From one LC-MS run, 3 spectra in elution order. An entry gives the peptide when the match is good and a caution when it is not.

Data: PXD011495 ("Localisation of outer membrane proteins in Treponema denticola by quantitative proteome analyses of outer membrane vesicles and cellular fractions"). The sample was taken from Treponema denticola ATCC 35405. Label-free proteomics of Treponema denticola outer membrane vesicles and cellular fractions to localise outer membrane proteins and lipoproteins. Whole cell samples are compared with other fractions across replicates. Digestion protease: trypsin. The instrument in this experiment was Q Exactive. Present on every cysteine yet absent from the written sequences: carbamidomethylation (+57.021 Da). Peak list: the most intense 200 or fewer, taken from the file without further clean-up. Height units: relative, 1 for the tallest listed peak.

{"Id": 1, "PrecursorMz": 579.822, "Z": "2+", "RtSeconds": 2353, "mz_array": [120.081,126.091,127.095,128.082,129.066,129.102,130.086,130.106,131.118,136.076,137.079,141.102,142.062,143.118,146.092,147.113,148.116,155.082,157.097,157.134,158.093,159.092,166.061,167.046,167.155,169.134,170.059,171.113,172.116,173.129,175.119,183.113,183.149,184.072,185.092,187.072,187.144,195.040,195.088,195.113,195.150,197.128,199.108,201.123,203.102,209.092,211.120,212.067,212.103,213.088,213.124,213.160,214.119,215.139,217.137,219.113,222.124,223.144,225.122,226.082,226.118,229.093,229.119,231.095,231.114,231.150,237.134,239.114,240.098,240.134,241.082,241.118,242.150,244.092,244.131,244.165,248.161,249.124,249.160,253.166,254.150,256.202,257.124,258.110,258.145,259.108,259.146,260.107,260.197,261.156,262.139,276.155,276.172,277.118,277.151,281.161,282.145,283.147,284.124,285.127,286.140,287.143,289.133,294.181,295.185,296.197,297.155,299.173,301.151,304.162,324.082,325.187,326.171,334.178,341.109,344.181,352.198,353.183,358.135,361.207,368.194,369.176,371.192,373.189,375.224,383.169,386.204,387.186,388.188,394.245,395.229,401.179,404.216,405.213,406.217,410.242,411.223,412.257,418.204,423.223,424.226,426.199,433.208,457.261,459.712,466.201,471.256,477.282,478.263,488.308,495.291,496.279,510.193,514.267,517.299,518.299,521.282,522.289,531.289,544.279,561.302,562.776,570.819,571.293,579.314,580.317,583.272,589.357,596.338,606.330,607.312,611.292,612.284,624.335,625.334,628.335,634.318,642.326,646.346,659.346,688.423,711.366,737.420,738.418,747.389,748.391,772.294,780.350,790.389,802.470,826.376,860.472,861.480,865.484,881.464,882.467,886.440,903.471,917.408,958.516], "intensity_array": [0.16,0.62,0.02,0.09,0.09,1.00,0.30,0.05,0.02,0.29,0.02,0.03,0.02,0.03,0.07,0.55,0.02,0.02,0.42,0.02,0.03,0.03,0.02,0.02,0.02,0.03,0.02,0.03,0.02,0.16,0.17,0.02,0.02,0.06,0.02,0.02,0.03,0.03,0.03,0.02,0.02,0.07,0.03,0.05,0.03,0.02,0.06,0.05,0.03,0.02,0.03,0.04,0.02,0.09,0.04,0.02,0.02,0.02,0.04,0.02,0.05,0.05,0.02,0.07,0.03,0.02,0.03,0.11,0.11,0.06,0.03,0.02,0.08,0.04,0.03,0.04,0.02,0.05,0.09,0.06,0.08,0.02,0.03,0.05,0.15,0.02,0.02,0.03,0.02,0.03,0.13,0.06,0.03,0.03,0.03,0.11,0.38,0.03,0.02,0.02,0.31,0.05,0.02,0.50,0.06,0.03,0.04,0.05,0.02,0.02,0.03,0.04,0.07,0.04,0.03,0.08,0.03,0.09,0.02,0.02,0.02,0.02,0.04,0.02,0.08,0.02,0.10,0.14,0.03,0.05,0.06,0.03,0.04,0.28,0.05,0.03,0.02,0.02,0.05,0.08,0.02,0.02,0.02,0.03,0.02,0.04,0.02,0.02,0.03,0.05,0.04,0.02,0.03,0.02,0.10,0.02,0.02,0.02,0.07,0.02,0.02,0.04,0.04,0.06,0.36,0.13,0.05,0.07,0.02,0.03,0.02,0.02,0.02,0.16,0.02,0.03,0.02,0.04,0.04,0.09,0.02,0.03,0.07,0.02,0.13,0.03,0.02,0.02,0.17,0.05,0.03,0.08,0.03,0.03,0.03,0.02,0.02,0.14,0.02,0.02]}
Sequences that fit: not identified
Precursor neutral mass: 1157.629 Da

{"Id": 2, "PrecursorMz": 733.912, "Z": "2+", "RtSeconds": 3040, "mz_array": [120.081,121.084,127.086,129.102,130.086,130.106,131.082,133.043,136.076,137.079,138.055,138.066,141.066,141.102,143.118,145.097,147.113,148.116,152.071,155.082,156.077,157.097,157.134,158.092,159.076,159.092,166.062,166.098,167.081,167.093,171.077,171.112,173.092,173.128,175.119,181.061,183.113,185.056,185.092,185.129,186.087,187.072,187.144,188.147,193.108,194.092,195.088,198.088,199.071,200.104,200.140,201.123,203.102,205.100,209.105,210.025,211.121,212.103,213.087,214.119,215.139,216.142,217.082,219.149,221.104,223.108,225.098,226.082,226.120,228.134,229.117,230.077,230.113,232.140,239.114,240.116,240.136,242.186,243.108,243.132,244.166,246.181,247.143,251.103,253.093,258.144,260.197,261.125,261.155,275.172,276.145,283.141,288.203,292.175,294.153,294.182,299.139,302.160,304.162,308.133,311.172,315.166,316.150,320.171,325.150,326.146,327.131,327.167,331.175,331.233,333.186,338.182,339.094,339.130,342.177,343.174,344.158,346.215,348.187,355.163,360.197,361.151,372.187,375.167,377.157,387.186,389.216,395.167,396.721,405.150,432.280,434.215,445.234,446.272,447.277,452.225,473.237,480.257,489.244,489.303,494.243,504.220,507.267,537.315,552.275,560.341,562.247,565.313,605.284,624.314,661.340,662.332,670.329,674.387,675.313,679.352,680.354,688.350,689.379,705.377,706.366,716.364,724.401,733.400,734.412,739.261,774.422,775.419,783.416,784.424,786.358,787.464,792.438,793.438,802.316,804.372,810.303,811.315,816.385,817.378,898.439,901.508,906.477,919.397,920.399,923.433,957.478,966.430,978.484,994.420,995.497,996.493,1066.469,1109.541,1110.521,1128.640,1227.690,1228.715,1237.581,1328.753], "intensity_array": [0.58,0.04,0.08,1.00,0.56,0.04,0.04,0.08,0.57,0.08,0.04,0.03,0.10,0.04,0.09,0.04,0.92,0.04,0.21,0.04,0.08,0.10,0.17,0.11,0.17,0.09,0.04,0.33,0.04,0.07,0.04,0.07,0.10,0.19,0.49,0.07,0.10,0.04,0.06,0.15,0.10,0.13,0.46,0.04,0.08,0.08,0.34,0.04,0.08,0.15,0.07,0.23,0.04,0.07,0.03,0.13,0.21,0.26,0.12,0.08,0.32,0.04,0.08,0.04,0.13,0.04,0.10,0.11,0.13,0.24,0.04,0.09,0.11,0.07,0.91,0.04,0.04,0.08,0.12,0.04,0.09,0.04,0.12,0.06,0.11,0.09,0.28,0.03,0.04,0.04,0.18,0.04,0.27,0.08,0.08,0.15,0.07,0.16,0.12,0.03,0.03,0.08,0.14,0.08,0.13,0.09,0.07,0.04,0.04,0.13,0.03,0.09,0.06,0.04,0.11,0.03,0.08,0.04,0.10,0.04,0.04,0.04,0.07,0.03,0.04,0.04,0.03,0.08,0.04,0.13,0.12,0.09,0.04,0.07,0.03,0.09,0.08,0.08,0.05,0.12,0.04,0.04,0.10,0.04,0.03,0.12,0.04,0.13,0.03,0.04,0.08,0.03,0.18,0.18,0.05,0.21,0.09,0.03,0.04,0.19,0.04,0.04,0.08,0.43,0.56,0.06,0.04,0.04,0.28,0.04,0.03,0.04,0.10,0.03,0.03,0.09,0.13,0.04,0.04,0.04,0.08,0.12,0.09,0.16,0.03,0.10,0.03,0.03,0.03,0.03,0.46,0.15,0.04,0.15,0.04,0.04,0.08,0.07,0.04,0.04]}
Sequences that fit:
1. HTVNLNINAGTALK picked at isotope +1, probability 99%
Chemical formula: C63H108N20O20; Explained intensity: 32%; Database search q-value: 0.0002; Precursor neutral mass: 1465.809 Da (M+1 peak); Stretches of unproven order: none
Fragment matches: 147.113 is y1; 260.197 is y2; 331.233 is y3; 432.280 is y4; 489.303 is y5; 560.341 is y6; 674.387 is y7; 787.464 is y8; 901.508 is y9; 1128.640 is y11; 1328.753 is y13; 239.114 is b2; 338.182 is b3; 452.225 is b4; 565.313 is b5; 679.352 is b6; 792.438 is b7; 396.721 is b7^2+; 906.477 is b8; 129.102 is y1-H2O; 130.086 is y1-NH3; 242.186 is y2-H2O; 221.104 is b2-H2O; 320.171 is b3-H2O; 434.215 is b4-H2O; 661.340 is b6-H2O; 662.332 is b6-NH3; 774.422 is b7-H2O; 445.234 is b8-NH3^2+; 480.257 is b9-H2O^2+; 211.121 is a2; 537.315 is a5; 724.401 is prec-H2O^2+; 212.103 is internal-AGT-H2O; 230.113 is internal-AGT; 243.108 is internal-NAG; 315.166 is internal-TVN; 342.177 is internal-NLN; 344.158 is internal-NAGT; 130.106 is y1-H2O isotope; 148.116 is y1 isotope; 240.116 is b2 isotope; 680.354 is b6 isotope; 775.419 is b7-H2O isotope; 793.438 is b7 isotope

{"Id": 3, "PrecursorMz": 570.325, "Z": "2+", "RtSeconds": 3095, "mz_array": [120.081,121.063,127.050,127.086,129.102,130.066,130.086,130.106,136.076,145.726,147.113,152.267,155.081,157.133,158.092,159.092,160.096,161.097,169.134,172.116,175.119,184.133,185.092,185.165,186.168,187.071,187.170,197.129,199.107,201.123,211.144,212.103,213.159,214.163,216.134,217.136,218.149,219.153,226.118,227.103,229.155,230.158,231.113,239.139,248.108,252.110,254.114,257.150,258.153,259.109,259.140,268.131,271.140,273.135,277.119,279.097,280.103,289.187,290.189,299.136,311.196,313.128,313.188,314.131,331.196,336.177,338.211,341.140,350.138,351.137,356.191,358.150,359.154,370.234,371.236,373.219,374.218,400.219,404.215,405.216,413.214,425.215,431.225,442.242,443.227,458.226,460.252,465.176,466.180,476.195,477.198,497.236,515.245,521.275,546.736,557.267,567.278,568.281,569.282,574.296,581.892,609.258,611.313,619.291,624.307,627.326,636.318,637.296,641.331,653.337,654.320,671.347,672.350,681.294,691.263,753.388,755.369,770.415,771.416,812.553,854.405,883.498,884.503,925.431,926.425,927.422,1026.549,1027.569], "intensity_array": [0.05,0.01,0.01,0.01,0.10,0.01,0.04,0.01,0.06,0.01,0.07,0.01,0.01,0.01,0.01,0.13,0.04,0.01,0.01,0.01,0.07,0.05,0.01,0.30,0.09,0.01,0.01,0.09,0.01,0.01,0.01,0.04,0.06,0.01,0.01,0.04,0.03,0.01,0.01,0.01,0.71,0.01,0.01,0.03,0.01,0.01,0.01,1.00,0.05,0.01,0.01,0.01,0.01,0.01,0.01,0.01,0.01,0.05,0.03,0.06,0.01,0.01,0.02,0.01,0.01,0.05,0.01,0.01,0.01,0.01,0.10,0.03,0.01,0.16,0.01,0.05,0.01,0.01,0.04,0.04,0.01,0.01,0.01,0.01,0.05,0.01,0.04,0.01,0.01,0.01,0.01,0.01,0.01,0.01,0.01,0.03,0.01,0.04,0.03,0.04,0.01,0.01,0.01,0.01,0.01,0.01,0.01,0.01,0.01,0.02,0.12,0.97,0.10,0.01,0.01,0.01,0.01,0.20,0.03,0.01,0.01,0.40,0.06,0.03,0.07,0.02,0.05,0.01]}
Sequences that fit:
1. IE[+14.0157]LVPNSPTR, probability 90%
Chemical formula: C50H86N14O16; Explained intensity: 76%; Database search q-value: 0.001; Precursor neutral mass: 1138.635 Da; Stretches of unproven order: P8-T9
Fragment matches: 175.119 is y1; 373.219 is y3; 460.252 is y4; 574.296 is y5; 671.347 is y6; 336.177 is y6^2+; 770.415 is y7; 883.498 is y8; 1026.549 is y9; 257.150 is b2; 370.234 is b3; 158.092 is y1-NH3; 259.140 is y2-NH3; 356.191 is y3-NH3; 442.242 is y4-H2O; 443.227 is y4-NH3; 557.267 is y5-NH3; 653.337 is y6-H2O; 654.320 is y6-NH3; 753.388 is y7-NH3; 239.139 is b2-H2O; 229.155 is a2; 169.134 is internal-VP-CO; 185.092 is internal-SP; 185.165 is internal-LV-CO; 197.129 is internal-VP; 199.107 is internal-PT; 212.103 is internal-PN; 213.159 is internal-LV; 299.136 is internal-PNS; 497.236 is internal-PNSPT; 186.168 is internal-LV-CO isotope; 187.170 is internal-LV-CO 2nd isotope; 214.163 is internal-LV isotope; 230.158 is a2 isotope; 258.153 is b2 isotope; 371.236 is b3 isotope; 672.350 is y6 isotope; 771.416 is y7 isotope; 884.503 is y8 isotope